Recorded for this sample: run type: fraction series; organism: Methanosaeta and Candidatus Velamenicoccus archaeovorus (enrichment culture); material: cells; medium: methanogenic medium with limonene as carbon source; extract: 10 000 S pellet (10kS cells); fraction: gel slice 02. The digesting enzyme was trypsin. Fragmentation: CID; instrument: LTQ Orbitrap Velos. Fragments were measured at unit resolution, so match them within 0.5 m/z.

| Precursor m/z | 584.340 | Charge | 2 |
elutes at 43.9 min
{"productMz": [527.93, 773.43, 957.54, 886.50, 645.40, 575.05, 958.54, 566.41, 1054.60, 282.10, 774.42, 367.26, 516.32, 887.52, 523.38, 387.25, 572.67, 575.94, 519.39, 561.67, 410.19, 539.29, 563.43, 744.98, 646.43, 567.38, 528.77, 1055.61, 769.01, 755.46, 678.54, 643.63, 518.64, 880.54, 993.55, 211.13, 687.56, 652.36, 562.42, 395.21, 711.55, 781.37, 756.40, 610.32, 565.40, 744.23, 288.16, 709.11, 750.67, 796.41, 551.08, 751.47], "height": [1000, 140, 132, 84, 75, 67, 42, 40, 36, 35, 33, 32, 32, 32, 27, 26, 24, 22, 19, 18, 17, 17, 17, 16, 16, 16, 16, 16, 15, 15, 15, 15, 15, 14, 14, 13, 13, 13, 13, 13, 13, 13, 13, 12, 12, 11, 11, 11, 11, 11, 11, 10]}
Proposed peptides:
#1 IPALQEEVLR: almost certain
Modifications: none; Explained intensity: 75%; Bond coverage: 7 of 9; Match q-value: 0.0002; Observed mass: 1166.665 Da; Residues whose order the peaks leave open: V8-R10
Ions assigned:
282.10  b3
367.26  a4
387.25  y3
516.32  y4
523.38  b5
527.93  y9^2
645.40  y5
646.43  y5 isotope
773.43  y6
774.42  y6 isotope
886.50  y7
887.52  y7 isotope
957.54  y8
958.54  y8 isotope
1054.60  y9
1055.61  y9 isotope